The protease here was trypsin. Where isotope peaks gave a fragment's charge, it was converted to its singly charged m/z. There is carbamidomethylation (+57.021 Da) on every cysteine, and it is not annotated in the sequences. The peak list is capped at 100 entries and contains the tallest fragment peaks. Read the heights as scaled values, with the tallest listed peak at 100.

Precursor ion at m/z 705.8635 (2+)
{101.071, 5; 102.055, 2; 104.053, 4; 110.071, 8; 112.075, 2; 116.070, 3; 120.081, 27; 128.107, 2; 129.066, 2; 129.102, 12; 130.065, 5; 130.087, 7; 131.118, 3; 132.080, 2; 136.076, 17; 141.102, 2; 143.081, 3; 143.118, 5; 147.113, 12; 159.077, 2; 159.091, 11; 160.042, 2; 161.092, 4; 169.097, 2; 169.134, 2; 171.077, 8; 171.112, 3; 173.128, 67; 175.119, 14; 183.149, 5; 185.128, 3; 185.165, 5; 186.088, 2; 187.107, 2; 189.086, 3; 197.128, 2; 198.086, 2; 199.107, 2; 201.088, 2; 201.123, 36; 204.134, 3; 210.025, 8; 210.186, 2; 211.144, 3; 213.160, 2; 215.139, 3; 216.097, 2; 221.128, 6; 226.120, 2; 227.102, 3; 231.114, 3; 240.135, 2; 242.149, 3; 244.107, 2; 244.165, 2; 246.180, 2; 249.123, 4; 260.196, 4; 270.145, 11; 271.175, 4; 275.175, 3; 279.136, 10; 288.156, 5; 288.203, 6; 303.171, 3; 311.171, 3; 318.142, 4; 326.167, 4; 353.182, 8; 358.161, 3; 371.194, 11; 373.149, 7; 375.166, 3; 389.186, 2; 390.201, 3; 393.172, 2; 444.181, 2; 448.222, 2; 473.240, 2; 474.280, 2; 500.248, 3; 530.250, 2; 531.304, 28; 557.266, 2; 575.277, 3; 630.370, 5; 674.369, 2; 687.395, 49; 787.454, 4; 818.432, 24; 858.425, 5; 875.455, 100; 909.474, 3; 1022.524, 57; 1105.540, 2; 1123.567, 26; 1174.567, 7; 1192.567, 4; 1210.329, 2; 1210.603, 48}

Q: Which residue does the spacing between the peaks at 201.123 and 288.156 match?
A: The peaks are 87.033 apart, matching serine (S) with residue mass 87.032.

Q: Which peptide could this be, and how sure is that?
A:
* SLSTFGMGVGWIR (high)

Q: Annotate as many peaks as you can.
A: 875.46 -> y8; 173.13 -> a2; 1022.52 -> y9; 687.40 -> y6; 1210.60 -> y11; 201.12 -> b2; 531.30 -> y4; 120.08 -> F immonium; 1123.57 -> y10; 818.43 -> y7; 175.12 -> y1; 371.19 -> b4-H2O; 270.15 -> b3-H2O; 159.09 -> W immonium; 171.08 -> internal-ST-H2O; 288.20 -> y2; 221.13 -> internal-TF-CO; 630.37 -> y5; 288.16 -> b3; 858.43 -> y8-NH3; 271.18 -> y2-NH3; 104.05 -> M immonium; 249.12 -> internal-TF; 161.09 -> internal-ST-CO; 189.09 -> internal-ST; 575.28 -> b6-H2O; 231.11 -> internal-TF-H2O; 474.28 -> y3; 244.11 -> internal-GW

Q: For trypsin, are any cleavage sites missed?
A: There are none.

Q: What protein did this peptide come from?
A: Immunoglobulin heavy variable 8-8 (Ighv8-8, A0A0A6YXQ0), residues 47 to 59.

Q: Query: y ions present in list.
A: y1, y2, y3, y4, y5, y6, y7, y8, y9, y10 and y11.

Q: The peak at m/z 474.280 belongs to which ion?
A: Peak at m/z 474.280, assigned y3: the last 3 residues (WIR), charge 1+.